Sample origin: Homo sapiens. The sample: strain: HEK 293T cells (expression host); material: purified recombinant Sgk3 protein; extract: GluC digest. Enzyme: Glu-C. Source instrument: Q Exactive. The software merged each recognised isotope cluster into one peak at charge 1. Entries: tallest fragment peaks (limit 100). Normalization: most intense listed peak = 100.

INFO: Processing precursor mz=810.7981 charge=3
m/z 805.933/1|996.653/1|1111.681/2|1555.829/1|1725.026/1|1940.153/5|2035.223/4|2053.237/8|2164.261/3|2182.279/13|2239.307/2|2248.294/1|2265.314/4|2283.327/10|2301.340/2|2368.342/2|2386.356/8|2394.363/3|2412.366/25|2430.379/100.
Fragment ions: b8+ at 996.65; b9+ at 1111.68; b15+ at 1725.03; b17+ at 1940.15; b18+ at 2053.24; b19+ at 2182.28; b20+ at 2283.33; b18-H2O+ at 2035.22; b19-H2O+ at 2164.26; b20-H2O+ at 2265.31; p+ at 2430.38
ID: KATRKRVRDALTAEKSKIETE (confidence 90%)
PTMs: none | Calculated monoisotopic mass: 2429.3714 Da | Precursor mass error: +0.4 ppm | Share of listed intensity explained: 77% | Bonds covered: 7 of 20 | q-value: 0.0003 | Protein match: Calcyclin-binding protein (CACYBP, Q9HB71) | Taxon: Homo sapiens | Precursor neutral mass: 2429.372 Da | Order not shown by the fragments: K1-R8, A10-K15, S16-K17